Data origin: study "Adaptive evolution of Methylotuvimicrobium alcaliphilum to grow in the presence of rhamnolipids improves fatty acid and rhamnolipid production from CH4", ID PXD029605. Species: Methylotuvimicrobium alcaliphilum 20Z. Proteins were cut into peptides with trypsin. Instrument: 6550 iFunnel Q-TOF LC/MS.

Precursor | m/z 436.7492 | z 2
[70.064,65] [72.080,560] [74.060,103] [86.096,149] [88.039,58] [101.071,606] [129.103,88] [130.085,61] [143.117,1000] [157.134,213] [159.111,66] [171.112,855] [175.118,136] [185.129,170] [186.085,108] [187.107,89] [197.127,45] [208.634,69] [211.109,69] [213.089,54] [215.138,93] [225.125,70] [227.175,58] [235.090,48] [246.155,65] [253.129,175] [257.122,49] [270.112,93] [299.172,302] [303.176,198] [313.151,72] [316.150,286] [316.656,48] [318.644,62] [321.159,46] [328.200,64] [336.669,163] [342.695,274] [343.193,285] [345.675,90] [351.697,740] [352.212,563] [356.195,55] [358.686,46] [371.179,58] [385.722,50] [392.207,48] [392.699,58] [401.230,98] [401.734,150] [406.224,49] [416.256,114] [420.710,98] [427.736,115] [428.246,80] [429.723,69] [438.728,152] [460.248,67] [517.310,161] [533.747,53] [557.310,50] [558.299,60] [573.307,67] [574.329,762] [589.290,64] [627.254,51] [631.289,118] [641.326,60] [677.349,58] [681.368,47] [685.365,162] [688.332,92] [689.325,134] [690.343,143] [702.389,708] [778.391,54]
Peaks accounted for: imm. V = 72.080 | imm. T = 74.060 | imm. L/I = 86.096 | imm. Q = 101.071 | a2 = 143.117 | b2 = 171.112 | y1 = 175.118 | internal-QG = 186.085 | internal-TL-H2O = 197.127 | internal-TL = 215.138 | b3 = 299.172 | y2 = 303.176 | y6-H2O++ = 342.695 | internal-TLQ = 343.193 | y6++ = 351.697 | b4 = 356.195 | y7++ = 401.230 | y3 = 416.256 | y4 = 517.310 | y5-NH3 = 557.310 | y5 = 574.329 | b7-NH3 = 681.368 | y6-NH3 = 685.365 | y6 = 702.389
Possible peptides:
- AVQGTLQR (firm, 99%)
Molecular formula: C36H65N13O12
Calculated monoisotopic mass: 871.4876 Da
Mass error: -4.3 ppm
Bond coverage: 7 of 7
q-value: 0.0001
Residues the ladder does not order: none